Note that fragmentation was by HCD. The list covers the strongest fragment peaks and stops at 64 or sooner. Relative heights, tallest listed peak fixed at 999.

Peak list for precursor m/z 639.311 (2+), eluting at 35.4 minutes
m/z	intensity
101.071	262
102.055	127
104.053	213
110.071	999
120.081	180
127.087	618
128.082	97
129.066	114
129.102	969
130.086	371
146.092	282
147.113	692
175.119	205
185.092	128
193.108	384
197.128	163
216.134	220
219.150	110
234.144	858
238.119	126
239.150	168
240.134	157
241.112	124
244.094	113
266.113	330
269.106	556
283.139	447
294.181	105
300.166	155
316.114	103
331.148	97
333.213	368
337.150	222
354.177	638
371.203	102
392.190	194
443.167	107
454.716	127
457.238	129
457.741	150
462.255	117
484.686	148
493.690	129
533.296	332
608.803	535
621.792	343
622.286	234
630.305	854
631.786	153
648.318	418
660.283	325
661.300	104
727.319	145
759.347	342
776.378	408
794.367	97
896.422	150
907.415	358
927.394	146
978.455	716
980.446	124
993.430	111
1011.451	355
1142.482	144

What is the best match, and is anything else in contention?
(carb)-QKAMQDAEVSK
Estimated confidence: 0.98

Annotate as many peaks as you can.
{"101.071": "immonium Q", "102.055": "immonium E", "104.053": "immonium M", "129.102": "y1-H2O", "130.086": "y1-NH3", "147.113": "y1", "216.134": "y2-H2O", "234.144": "y2", "244.094": "int. QD", "283.139": "b2-NH3", "300.166": "b2", "316.114": "int. DAE", "333.213": "y3", "354.177": "b3-NH3", "371.203": "b3", "462.255": "y4", "533.296": "y5", "630.305": "b5", "648.318": "y6", "727.319": "b6-H2O", "759.347": "y7-NH3", "776.378": "y7", "907.415": "y8", "927.394": "b8-H2O", "978.455": "y9"}

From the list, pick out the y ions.
y1, y2, y3, y4, y5, y6, y7, y8 and y9.

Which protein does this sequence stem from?
Stress-70 protein, mitochondrial (HSPA9, P38646), residues 367 to 377.

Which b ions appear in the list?
b2, b3 and b5.

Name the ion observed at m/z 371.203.
The m/z 371.203 peak is b3, meaning the first 3 residues (QKA), charge 1+.